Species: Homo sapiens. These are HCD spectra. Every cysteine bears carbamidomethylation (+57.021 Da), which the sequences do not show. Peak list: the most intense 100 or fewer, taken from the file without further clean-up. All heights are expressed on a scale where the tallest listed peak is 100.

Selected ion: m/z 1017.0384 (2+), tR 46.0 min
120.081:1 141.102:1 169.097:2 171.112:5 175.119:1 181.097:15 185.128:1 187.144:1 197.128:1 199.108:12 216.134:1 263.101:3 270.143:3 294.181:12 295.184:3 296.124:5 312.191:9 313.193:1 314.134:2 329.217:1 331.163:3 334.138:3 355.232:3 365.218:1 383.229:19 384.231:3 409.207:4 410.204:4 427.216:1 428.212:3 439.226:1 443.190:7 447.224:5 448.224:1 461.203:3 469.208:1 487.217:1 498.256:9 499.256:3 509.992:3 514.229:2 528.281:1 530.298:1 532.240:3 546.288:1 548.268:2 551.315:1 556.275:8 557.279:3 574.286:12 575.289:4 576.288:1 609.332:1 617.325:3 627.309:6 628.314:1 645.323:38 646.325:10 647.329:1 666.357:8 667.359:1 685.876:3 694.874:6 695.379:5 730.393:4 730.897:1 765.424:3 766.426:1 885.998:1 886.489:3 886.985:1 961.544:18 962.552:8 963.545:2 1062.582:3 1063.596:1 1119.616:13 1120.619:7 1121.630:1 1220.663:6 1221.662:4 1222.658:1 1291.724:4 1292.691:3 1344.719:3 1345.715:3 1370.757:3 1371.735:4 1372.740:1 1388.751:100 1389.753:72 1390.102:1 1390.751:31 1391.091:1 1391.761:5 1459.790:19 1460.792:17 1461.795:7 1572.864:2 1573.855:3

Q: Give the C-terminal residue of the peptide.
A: That is arginine (R).

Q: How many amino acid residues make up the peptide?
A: Its length is 20 residues.

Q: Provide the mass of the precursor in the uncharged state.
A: Evaluating 2 × (m/z − 1.00728) gives 2032.062 Da.

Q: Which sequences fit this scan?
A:
1) FDPTLAPATGTPVVGGLTYR (99%)

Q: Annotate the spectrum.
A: 120.081 imm F, 141.102 AP-CO internal, 169.097 AP internal, 171.112 GL internal, 175.119 y1, 181.097 PT-H2O internal, 185.128 LA internal, 197.128 PV internal, 199.108 PT internal, 263.101 b2, 270.143 PAT internal, 294.181 PTL-H2O internal, 295.184 PTL-H2O internal iso1, 296.124 DPT-H2O internal, 312.191 PTL internal, 313.193 PTL internal iso1, 314.134 DPT internal, 331.163 ATGT internal, 383.229 PTLA internal, 384.231 PTLA internal iso1, 427.216 DPTL internal, 428.212 PATGT internal, 439.226 y3, 443.190 b4-H2O, 461.203 b4, 546.288 a5, 551.315 PTLAPA internal, 556.275 b5-H2O, 557.279 b5-H2O iso1, 574.286 b5, 575.289 b5 iso1, 576.288 b5 iso2, 609.332 y5, 617.325 a6, 627.309 b6-H2O, 628.314 b6-H2O iso1, 645.323 b6, 646.325 b6 iso1, 647.329 b6 iso2, 666.357 y6, 667.359 y6 iso1, 685.876 y14-H2O++, 694.874 y14++, 695.379 y14++ iso1, 730.393 y15++, 730.897 y15++ iso1, 765.424 y7, 766.426 y7 iso1, 885.998 y18++, 961.544 y9, 962.552 y9 iso1, 1062.582 y10, 1119.616 y11, 1120.619 y11 iso1, 1121.630 y11 iso2, 1220.663 y12, 1221.662 y12 iso1, 1222.658 y12 iso2, 1371.735 y14-NH3, 1372.740 y14-NH3 iso1, 1388.751 y14, 1389.753 y14 iso1, 1390.751 y14 iso2, 1391.761 y14 iso3, 1459.790 y15, 1460.792 y15 iso1, 1461.795 y15 iso2, 1572.864 y16, 1573.855 y16 iso1